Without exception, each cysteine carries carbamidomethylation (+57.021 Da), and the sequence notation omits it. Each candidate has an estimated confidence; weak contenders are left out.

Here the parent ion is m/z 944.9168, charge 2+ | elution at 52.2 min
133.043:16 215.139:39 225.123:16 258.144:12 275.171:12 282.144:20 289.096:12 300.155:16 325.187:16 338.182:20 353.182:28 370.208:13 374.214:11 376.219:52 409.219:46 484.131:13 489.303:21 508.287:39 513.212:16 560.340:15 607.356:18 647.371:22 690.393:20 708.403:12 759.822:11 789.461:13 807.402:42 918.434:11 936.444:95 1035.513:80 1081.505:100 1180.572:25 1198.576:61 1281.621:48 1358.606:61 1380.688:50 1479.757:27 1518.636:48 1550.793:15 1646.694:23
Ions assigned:
y2+ +QK: 275.171
y3+ +T: 376.219
y4+ +L: 489.303
y5+ +A: 560.340
y6+ +S: 647.371
y7+ +C: 807.402
y8+ +E: 936.444
y9+ +V: 1035.513
y10+ +Y: 1198.576
y11+ +C: 1358.606
y12+ +C: 1518.636
y12++: 759.822
y14+ +GA: 1646.694
b3+ +EIG: 300.155
y2-NH3+: 258.144
y8-H2O+: 918.434
y10-H2O+: 1180.572
b2-H2O+: 225.123
b3-H2O+: 282.144
b4-H2O+: 353.182
b5-H2O+: 513.212
a2+: 215.139
int GAC: 289.096
int CCY: 484.131
imm. C(cam): 133.043
Candidate peptides:
* EIGACCYVECSALTQK (confidence 99%)
Mods: only the fixed ones | Formula: C77H125N21O28S3 | Explained intensity: 63% | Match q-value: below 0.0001 | Protein: Rho-related GTP-binding protein RhoQ (RHOQ, P17081) | Location: 154-169 | Organism: Homo sapiens

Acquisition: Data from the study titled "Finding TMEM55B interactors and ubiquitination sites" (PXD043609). The specimen is from Homo sapiens. Conditions of this sample: strain: U2OS; material: cells; genotype: overexpression of TMEM55B-GFP; extract: GFP immunoprecipitation, gel bands. Digestion was done with trypsin. MS instrument: Orbitrap Fusion Lumos | fragmentation: HCD.